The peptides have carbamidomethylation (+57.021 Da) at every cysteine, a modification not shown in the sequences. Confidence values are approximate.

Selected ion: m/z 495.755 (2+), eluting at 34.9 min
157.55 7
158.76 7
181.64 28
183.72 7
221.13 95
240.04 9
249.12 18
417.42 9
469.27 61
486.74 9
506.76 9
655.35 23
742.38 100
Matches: {"TFSWPAGPK": "85%", "another sequence or form": "15%"}
Calculated monoisotopic mass: 989.4971 Da; Taxon: Saccharomyces cerevisiae; Observed mass: 989.495 Da
Annotated peaks: 221.13 = a2 | 249.12 = b2 | 469.27 = y5 | 655.35 = y6 | 742.38 = y7

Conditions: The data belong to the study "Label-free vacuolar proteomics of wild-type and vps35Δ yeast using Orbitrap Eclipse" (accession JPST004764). Sample origin: Saccharomyces cerevisiae. Conditions of this sample: strain: BY4741; material: isolated vacuoles; genotype: vps35 deletion; time: stationary phase. Digestion was done with trypsin. Which instrument and fragmentation? Orbitrap Eclipse and HCD.